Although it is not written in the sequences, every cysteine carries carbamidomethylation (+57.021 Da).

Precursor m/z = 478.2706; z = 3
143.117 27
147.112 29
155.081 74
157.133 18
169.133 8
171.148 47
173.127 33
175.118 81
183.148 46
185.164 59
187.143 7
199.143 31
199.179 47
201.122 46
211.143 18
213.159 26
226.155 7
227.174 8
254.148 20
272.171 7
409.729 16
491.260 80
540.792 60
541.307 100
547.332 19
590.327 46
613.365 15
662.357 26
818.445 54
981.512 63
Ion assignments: y1+ +R (175.118) | y2+ +P (272.171) | y4+ +KF (547.332) | y5+ +D (662.357) | y7+ +GV (818.445) | y7++ (409.729) | y8+ +Y (981.512) | y8++ (491.260) | y9++ +V (540.792) | y10++ +V (590.327) | b2+ +GP (155.081) | b3+ +V (254.148) | a3+ (226.155) | int(VV-CO) (171.148) | int(VV) (199.143)
Sequence: GPVVVYGVDKFPR
Probability: 0.99
Alternatives: n/a
Molecular formula: C68H105N17O17
Monoisotopic mass: 1431.7874 Da
Precursor mass error: +1.8 ppm
Share of listed intensity explained: 57%
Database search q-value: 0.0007
Precursor neutral mass: 1431.790 Da
Order not fixed by the main ion series: G1-P2, G7-V8, K10-F11

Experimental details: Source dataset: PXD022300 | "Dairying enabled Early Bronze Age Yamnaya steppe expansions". The sample: organism: Homo sapiens; material: dental calculus (ancient). Cleavage enzyme: trypsin. The spectra were recorded on Q Exactive HF.